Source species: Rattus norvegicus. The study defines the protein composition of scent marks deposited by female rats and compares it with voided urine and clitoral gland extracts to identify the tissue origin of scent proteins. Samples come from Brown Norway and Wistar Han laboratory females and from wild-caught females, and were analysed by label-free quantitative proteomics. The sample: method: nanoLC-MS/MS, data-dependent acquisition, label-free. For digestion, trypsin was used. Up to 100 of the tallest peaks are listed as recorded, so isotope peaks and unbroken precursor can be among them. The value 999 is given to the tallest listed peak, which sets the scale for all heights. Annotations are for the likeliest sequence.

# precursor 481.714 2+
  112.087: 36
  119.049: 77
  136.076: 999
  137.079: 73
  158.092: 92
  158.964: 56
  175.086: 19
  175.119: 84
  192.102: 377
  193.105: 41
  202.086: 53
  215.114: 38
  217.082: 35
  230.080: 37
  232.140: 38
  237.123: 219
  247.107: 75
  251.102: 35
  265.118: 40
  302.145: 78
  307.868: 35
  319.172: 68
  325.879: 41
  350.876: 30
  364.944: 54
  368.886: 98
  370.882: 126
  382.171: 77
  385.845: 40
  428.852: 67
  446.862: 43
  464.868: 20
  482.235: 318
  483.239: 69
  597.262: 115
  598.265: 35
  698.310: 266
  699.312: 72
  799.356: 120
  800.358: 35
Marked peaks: 175.119 [y1 +R] | 232.140 [y2 +G] | 319.172 [y3 +S] | 597.262 [y5 +DY] | 698.310 [y6 +T] | 799.356 [y7 +T] | 265.118 [b2 +YT] | 158.092 [y1-NH3] | 215.114 [y2-NH3] | 302.145 [y3-NH3] | 247.107 [b2-H2O] | 237.123 [a2] | 217.082 [int(TD)] | 251.102 [int(YS)] | 112.087 [imm R-NH3] | 136.076 [imm Y] | 137.079 [imm Y M+1] | 598.265 [y5 M+1] | 699.312 [y6 M+1] | 800.358 [y7 M+1]
Shortlist:
1. YTTDYSGR - 99%
PTMs: none; Chemical formula: C41H59N11O16; Monoisotopic mass: 961.4141 Da; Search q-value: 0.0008; Source protein: Odorant-binding protein (Obp1f, P08937); Organism: Rattus norvegicus; Measured neutral mass: 961.413 Da; Order not fixed by the main ion series: D4-Y5